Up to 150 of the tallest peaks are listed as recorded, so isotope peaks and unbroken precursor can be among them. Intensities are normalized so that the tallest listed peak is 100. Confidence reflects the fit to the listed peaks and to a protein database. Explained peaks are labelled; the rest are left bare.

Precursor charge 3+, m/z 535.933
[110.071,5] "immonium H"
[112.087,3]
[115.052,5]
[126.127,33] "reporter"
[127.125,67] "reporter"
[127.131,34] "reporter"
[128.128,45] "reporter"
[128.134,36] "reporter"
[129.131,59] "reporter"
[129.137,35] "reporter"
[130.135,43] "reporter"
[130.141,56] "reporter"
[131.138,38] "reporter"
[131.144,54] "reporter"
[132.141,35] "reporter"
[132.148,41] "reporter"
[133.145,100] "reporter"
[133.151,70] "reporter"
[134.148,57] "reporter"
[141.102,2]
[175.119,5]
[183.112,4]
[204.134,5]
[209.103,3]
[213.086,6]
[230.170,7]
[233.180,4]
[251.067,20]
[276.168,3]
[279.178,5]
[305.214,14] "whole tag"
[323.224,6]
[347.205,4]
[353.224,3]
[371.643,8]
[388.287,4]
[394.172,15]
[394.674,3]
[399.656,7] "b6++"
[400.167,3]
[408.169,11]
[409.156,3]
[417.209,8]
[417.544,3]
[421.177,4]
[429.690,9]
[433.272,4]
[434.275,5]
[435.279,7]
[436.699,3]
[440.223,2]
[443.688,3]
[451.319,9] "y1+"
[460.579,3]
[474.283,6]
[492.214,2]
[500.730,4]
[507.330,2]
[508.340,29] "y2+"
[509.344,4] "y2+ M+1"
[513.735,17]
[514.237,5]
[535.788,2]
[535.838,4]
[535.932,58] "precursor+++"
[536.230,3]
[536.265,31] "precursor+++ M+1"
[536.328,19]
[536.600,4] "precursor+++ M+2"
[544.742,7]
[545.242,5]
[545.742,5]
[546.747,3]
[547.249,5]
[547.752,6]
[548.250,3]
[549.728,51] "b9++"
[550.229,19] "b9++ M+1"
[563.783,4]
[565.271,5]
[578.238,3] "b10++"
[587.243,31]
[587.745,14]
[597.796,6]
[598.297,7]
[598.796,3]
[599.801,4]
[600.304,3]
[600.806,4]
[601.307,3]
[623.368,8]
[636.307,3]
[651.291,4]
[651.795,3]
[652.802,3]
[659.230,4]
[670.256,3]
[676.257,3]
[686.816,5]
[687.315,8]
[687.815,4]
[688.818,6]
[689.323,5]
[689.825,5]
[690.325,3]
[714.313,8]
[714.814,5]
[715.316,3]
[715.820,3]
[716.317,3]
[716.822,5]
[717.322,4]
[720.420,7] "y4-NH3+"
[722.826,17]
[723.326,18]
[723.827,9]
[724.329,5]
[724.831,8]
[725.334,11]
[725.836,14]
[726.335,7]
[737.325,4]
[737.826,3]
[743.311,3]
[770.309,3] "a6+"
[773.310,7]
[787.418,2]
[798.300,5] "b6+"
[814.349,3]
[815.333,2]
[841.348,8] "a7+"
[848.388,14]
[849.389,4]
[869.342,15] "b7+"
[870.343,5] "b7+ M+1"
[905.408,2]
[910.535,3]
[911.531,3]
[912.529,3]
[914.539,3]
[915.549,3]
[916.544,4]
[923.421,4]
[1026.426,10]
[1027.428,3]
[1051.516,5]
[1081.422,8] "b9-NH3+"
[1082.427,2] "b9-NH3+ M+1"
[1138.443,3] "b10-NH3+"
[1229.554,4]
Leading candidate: (ac)-M(ox)DHLNEATQGK(tmtpro)
How sure: very likely, 85%
Alternatives: none
Modified residues: acetylation on the N-terminus, oxidation on M1 and a TMTpro tag on K11 | Formula: C60[13C]7H109N17[15N]2O24S | Matched intensity: 63% | Taxon: Homo sapiens | Stretches of unproven order: M1-E6, T8-Q9

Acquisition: Organism: Homo sapiens. Proteins were cut into peptides with trypsin. Instrument and fragmentation method: Orbitrap Exploris 480, HCD.